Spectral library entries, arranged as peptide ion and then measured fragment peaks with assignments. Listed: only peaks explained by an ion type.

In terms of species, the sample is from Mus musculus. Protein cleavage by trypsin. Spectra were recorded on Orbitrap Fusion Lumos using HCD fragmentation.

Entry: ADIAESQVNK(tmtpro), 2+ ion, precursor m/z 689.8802
101.071	2	immonium Q
157.134	3	internal IA-CO
173.092	4	internal AE-CO
185.129	8	internal IA
187.072	4	b2
201.087	19	internal AE
201.124	4	internal DI-CO
216.098	12	internal SQ
229.119	4	internal DI
270.109	3	internal AES-H2O
272.161	6	a3
282.146	3	b3-H2O
288.120	5	internal AES
300.156	43	b3
305.215	10	cleaved tag
314.172	5	internal IAE
315.167	3	internal SQV
327.131	7	internal ESQ-H2O
343.198	3	a4
345.141	3	internal ESQ
371.193	16	b4
401.204	3	internal IAES
416.178	3	internal AESQ
429.199	4	internal DIAE
451.321	35	y1
472.241	5	a5
500.236	9	b5
547.354	2	y2-H2O
548.338	10	y2-NH3
565.364	100	y2
569.257	3	b6-H2O
587.268	3	b6
647.407	3	y3-NH3
664.433	57	y3
774.482	3	y4-H2O
775.466	12	y4-NH3
792.492	15	y4
861.513	3	y5-H2O
862.497	6	y5-NH3
879.524	40	y5
990.556	4	y6-H2O
991.541	3	y6-NH3
1008.568	14	y6
1079.604	5	y7
Confidence: secure, 99%

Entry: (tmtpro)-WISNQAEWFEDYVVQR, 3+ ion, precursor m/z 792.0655
101.071	6	immonium Q
120.081	31	immonium F
136.076	22	immonium Y
159.092	100	immonium W
175.119	31	y1
245.078	11	internal ED
286.151	17	y2-NH3
303.178	22	y2
305.214	16	cleaved tag
392.146	12	internal FED
402.247	25	y3
463.300	16	a1
491.294	84	b1
501.317	17	y4
604.377	83	b2
664.376	65	y5
691.407	47	b3
779.406	33	y6
805.451	25	b4
908.449	58	y7
933.509	35	b5
1004.551	14	b6
1055.520	63	y8
1116.570	13	b7-NH3
1133.591	62	b7
1241.602	37	y9
1242.596	39	y9 M+1
1353.630	12	y10-NH3
1370.647	14	y10
Confidence: secure, 99%

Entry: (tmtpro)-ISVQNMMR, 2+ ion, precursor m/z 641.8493
101.071	18	immonium Q
158.093	17	y1-NH3
175.119	100	y1
289.132	17	y2-NH3
305.215	57	cleaved tag
390.304	25	a1
418.299	62	b1
505.332	47	b2
534.216	16	y4-NH3
586.389	28	b3-H2O
604.400	98	b3
732.460	41	b4
846.500	44	b5
865.404	69	y7
977.549	22	b6
Confidence: secure, 99%